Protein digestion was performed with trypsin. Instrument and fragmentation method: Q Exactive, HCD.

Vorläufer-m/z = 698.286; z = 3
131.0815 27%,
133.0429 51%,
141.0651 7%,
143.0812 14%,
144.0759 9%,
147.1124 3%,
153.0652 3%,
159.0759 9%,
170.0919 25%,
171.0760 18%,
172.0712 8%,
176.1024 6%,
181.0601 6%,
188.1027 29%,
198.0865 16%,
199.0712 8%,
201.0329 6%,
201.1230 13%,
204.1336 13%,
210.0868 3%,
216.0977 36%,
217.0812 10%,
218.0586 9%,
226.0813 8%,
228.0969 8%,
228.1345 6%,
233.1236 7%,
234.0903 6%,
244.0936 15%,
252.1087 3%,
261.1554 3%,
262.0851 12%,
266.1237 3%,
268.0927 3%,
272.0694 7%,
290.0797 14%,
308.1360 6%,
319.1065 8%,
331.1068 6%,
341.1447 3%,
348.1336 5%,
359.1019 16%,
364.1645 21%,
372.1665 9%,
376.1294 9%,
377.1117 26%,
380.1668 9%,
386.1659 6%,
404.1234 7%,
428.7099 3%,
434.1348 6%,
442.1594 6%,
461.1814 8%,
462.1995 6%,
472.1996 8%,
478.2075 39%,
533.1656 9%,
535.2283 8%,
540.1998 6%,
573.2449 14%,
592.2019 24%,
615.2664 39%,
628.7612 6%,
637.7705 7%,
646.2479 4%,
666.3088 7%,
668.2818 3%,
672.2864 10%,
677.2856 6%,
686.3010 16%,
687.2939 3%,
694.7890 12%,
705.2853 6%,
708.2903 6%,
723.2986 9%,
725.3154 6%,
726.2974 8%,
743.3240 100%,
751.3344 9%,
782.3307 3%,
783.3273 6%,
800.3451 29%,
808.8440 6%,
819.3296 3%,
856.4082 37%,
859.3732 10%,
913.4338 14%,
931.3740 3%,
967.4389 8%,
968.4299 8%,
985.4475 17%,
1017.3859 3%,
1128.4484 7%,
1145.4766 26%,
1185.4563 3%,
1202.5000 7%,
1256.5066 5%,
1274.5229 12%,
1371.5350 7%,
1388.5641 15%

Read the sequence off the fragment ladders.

The precursor at m/z 698.286 with charge 3+ has a neutral mass of 2091.836 Da.

The y series goes from the C-terminus, and its starting value is water plus a proton (19.018):
y1 147.1124: +128.0946 = K
y2 204.1336: +57.0212 = G
y3 364.1645: +160.0309 = C(+57.02)
y4 478.2075: +114.0430 = N
y5 615.2664: +137.0589 = H
y6 686.3010: +71.0346 = A
y7 743.3240: +57.0230 = G
y8 856.4082: +113.0842 = L/I
y9 985.4475: +129.0393 = E
y10 1145.4766: +160.0291 = C(+57.02)
y11 1274.5229: +129.0463 = E
y12 1388.5641: +114.0412 = N
The gap from the last y ion to the whole peptide (MH+) is 704.28, which corresponds to a stretch that the mass alone does not identify

b series, reading in from the N-terminus, initial value a proton (1.007):
b1 159.0759: +158.0686 = T with the terminal +57.02
b2 216.0977: +57.0218 = G
b3 376.1294: +160.0317 = C(+57.02)
b5 592.2019: +216.0725 = a gap that fits D + T, or E + S (order open)
b6 705.2853: +113.0834 = L/I
b7 819.3296: +114.0443 = N

These singly charged ions give only part of the sequence: (cam)-TGC(cam)[gap 216.0725]LNEC(cam)ELGAHNC(cam)GK. Each L may be isoleucine.

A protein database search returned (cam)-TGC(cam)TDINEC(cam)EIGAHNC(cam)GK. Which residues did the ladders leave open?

TD accounts for the 216.0725 gap (calc. 216.075).
Its calculated mass is 2091.841 Da, and the precursor gives 2091.836.

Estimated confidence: 0.90
Fragment annotation: 131.0815 a_1; 133.0429 Imm-C(cam); 147.1124 y_1; 159.0759 b_1; 188.1027 a_2; 198.0865 b_2-H2O; 199.0712 int TD-H2O; 204.1336 y_2; 216.0977 b_2; 217.0812 int TD; 218.0586 int GC(cam); 226.0813 int NE-H2O; 228.1345 int IN; 234.0903 int C(cam)T-CO; 244.0936 int NE; 252.1087 int HN; 262.0851 int C(cam)T; 266.1237 int GAH; 272.0694 int EC(cam)-H2O; 290.0797 int EC(cam); 308.1360 y_5^2; 319.1065 int GC(cam)T; 348.1336 a_3; 359.1019 int C(cam)TD-H2O; 364.1645 y_3; 372.1665 y_7^2; 376.1294 b_3; 377.1117 int C(cam)TD; 380.1668 int GAHN; 404.1234 int NEC(cam); 428.7099 y_8^2; 434.1348 int GC(cam)TD; 461.1814 y_4-NH3; 472.1996 int DINE; 478.2075 y_4; 533.1656 int NEC(cam)E; 573.2449 y_10^2; 592.2019 b_5; 615.2664 y_5; 628.7612 y_11-H2O^2; 637.7705 y_11^2; 686.3010 y_6; 694.7890 y_12^2; 705.2853 b_6; 726.2974 y_7-NH3; 743.3240 y_7; 751.3344 y_13^2; 808.8440 y_14^2; 819.3296 b_7; 856.4082 y_8; 859.3732 y_15^2; 967.4389 y_9-H2O; 968.4299 y_9-NH3; 985.4475 y_9; 1128.4484 y_10-NH3; 1145.4766 y_10; 1256.5066 y_11-H2O; 1274.5229 y_11; 1371.5350 y_12-NH3; 1388.5641 y_12